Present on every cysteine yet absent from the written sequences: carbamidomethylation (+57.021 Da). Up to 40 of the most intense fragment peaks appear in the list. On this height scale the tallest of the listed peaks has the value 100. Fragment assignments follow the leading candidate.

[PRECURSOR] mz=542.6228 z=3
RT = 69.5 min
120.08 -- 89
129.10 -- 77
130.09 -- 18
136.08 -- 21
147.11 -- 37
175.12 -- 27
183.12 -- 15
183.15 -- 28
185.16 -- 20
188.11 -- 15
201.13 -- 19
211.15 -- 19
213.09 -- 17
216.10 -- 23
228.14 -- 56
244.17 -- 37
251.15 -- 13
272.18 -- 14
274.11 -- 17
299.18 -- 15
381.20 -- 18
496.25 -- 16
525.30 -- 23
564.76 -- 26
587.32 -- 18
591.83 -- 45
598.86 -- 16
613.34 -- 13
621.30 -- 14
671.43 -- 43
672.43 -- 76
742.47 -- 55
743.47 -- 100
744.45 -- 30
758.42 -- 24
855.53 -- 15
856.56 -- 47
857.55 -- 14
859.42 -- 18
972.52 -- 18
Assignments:
175.12	y1
188.11	a2
216.10	b2
591.83	y10^2
613.34	y5
859.42	y7
Peptide: NTDLPLLDMHTVTR, probability 0.90
Modifications: none | Theoretical neutral mass: 1624.8243 Da | Precursor error: +13.7 ppm | Bonds covered: 5 of 13 | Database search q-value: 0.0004 | Organism: Homo sapiens | Observed mass: 1624.847 Da | Order taken from the database: N1-T2, D3-L4, P5-L7, D8-M9, H10-T13

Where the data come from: The sample comes from Homo sapiens. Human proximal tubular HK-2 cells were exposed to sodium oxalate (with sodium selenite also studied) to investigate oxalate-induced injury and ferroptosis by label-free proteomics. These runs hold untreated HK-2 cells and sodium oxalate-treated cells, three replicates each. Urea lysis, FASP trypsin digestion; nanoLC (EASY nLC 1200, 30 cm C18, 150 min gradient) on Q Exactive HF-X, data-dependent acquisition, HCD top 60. Recorded for this sample: strain: HK-2; material: cells. The protease here was trypsin. Fragmentation used: HCD.